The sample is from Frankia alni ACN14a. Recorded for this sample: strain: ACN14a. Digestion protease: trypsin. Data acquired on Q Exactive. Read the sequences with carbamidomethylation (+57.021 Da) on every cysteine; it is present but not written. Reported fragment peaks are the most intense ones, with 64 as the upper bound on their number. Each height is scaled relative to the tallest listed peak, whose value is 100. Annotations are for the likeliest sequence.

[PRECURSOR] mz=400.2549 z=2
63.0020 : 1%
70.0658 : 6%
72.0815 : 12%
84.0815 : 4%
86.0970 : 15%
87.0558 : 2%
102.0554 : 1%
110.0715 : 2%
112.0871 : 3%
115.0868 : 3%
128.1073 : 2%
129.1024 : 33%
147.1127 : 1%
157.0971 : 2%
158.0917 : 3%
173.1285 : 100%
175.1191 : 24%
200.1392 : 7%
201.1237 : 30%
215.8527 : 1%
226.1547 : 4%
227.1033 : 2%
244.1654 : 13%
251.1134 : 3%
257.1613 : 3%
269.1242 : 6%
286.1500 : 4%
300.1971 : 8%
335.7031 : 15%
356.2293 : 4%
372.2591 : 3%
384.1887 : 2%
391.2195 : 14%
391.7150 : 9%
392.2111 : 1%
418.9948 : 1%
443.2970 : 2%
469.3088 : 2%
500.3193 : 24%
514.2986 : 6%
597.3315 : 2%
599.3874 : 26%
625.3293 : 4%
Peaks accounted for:
147.1127 y(1) +K
244.1654 y(2) +P
372.2591 y(3) +K
443.2970 y(4) +A
500.3193 y(5) +G
599.3874 y(6) +V
201.1237 b(2) +SI
129.1024 y(1)-H2O
226.1547 y(2)-H2O
173.1285 a(2)
157.0971 int(VG)
200.1392 int(AK)
257.1613 int(GAK)
356.2293 int(VGAK)
70.0658 P immonium
72.0815 V immonium
84.0815 K-NH3 immonium
86.0970 L/I immonium
Candidates, best first:
- SIVGAKPK 99%
PTMs: none
Formula: C36H66N10O10
Precursor mass error: -1.4 ppm
Bonds covered: 6 of 7
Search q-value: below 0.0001
Species: Frankia alni
Observed mass: 798.495 Da
Residues the ladder does not order: S1-I2